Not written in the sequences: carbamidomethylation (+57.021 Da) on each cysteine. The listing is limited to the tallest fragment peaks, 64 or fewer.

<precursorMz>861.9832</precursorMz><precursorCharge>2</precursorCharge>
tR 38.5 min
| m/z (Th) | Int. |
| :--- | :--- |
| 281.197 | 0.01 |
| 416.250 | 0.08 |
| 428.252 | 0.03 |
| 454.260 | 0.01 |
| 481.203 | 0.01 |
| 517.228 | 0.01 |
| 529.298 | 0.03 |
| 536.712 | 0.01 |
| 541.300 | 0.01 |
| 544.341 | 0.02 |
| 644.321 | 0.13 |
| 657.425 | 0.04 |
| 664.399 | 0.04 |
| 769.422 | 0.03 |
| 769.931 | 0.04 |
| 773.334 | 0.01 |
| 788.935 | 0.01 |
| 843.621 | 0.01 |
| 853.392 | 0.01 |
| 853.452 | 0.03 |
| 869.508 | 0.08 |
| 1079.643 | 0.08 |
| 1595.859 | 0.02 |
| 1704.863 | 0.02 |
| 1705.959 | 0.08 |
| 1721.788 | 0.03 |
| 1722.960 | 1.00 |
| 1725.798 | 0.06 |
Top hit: GKIETDPLPDIKPATK
Confidence: very high
Modifications: none
Elemental formula: C77H131N19O25
Calculated monoisotopic mass: 1721.9564 Da
Explained intensity: 81%
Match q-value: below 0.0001
Protein match: Complement C4 (c4, A0A6P6LD37)
Protein positions: 563-578
Measured neutral mass: 1721.952 Da
Annotated peaks: 281.197 b3-H2O, 416.250 y4, 428.252 b4, 529.298 b5, 544.341 y5, 644.321 b6, 657.425 y6, 664.399 PLPDIK internal, 769.422 y14++, 788.935 b15++, 869.508 y8, 1079.643 y10, 1722.960 precursor

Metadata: Digestion of the proteins employed trypsin. MS used: timsTOF Pro.